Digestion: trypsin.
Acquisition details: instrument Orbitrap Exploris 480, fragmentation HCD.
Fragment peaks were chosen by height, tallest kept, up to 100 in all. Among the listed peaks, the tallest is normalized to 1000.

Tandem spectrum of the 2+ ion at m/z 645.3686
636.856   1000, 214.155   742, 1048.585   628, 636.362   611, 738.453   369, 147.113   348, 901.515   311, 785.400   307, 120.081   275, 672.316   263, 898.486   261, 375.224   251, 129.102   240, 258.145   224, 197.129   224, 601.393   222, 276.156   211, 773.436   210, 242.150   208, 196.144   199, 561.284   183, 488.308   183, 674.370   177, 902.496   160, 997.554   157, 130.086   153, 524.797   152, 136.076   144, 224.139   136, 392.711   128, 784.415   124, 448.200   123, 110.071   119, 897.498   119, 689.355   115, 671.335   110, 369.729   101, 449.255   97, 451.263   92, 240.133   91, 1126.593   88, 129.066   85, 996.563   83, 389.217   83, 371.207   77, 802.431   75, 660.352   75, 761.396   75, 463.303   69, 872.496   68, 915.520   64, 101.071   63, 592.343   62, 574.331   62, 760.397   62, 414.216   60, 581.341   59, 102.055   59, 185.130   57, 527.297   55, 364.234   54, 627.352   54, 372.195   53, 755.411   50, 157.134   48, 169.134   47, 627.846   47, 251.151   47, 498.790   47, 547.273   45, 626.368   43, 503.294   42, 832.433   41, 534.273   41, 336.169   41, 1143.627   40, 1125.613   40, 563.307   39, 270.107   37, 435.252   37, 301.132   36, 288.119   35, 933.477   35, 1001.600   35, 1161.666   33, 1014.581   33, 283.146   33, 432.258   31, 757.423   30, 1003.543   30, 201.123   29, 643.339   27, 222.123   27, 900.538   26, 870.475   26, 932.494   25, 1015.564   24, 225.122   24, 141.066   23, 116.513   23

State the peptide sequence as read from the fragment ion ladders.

From precursor m/z 645.3686 and charge 2+, the neutral mass comes to 1288.723 Da.

Starting from water plus a proton (19.018), the y series reads from the C-terminus:
y1 147.113: +128.095 = K
y2 276.156: +129.043 = E
y3 375.224: +99.068 = V
y4 488.308: +113.084 = L/I
y5 601.393: +113.085 = L/I
y6 738.453: +137.060 = H
y7 901.515: +163.062 = Y
y8 1048.585: +147.070 = F
y9 1161.666: +113.081 = L/I
What is left from the last y ion to MH+: 128.06 = Q

b ladder as read from the N-terminus, with a proton (1.007) as the base:
b2 242.150: +241.143 = a gap that fits L/I + Q (order open)
b3 389.217: +147.067 = F
b 802.431: +413.214 = a gap (residues unknown)
b 915.520: +113.089 = L/I
b 1014.581: +99.061 = V
b 1143.627: +129.046 = E
The gap from the last b ion to the whole peptide (MH+, less water) is 128.09, which corresponds to K

The assignment is QIFYHLIVEK, and calculation gives its mass as 1288.718 Da. The steps do not tell L from I, so the letters chosen there are not shown by the ladders.

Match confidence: secure
Peak labels:
147.113 y(1)+
276.156 y(2)+
375.224 y(3)+
488.308 y(4)+
601.393 y(5)+
738.453 y(6)+
369.729 y(6)++
901.515 y(7)+
451.263 y(7)++
1048.585 y(8)+
524.797 y(8)++
1161.666 y(9)+
581.341 y(9)++
242.150 b(2)+
389.217 b(3)+
802.431 b(6)+
915.520 b(7)+
1014.581 b(8)+
1143.627 b(9)+
129.102 y(1)-H2O+
130.086 y(1)-NH3+
258.145 y(2)-H2O+
224.139 b(2)-H2O+
225.122 b(2)-NH3+
371.207 b(3)-H2O+
372.195 b(3)-NH3+
534.273 b(4)-H2O+
671.335 b(5)-H2O+
672.316 b(5)-NH3+
336.169 b(5)-H2O++
784.415 b(6)-H2O+
785.400 b(6)-NH3+
392.711 b(6)-H2O++
897.498 b(7)-H2O+
898.486 b(7)-NH3+
449.255 b(7)-H2O++
996.563 b(8)-H2O+
997.554 b(8)-NH3+
498.790 b(8)-H2O++
1125.613 b(9)-H2O+
1126.593 b(9)-NH3+
563.307 b(9)-H2O++
101.071 a(1)+
214.155 a(2)+
636.362 precursor-H2O++
636.856 precursor-NH3++
251.151 internal HL
301.132 internal YH
364.234 internal HLI
414.216 internal YHL
448.200 internal FYH
463.303 internal HLIV
527.297 internal YHLI
561.284 internal IFYH
102.055 imm(E)
110.071 imm(H)
120.081 imm(F)
136.076 imm(Y)
Probable second peptide in the scan: IALSKGDWQTAADAAVSAR (3+), giving b(2)+ 185.130, y(4)+ 432.258, y(5)+ 503.294, y(6)+ 574.331, y(7)+ 689.355, y(8)+ 760.397